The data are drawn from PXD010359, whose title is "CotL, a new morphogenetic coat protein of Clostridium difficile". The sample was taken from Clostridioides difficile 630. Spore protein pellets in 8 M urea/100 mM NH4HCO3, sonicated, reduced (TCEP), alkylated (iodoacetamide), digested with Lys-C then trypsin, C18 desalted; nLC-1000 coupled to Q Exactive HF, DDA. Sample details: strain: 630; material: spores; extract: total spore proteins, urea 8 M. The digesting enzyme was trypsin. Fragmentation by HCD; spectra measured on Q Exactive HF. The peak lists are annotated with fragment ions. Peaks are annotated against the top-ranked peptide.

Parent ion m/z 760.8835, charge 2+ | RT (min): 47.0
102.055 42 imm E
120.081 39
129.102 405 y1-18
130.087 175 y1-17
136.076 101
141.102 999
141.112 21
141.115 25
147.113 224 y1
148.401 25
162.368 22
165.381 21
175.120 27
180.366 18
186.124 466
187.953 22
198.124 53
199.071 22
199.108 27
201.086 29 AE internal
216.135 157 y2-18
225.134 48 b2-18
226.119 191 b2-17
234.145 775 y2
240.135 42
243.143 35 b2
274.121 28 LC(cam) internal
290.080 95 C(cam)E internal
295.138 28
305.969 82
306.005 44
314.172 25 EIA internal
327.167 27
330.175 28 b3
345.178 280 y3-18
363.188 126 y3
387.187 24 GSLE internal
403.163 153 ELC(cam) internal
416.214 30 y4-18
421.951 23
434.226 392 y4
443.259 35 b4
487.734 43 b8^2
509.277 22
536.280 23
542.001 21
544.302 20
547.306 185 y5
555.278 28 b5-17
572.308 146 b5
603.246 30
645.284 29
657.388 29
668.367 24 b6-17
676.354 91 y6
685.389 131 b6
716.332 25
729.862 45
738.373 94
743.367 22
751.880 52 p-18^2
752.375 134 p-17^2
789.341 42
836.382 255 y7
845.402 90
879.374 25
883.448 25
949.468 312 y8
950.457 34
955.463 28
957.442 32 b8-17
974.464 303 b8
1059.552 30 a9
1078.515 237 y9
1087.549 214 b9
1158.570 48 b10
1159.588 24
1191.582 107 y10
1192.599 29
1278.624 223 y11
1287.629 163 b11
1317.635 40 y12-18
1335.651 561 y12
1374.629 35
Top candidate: K(cam)GSLELC(cam)EIAESK, 60%; or (cam)-KGSLELC(cam)EIAESK, 30%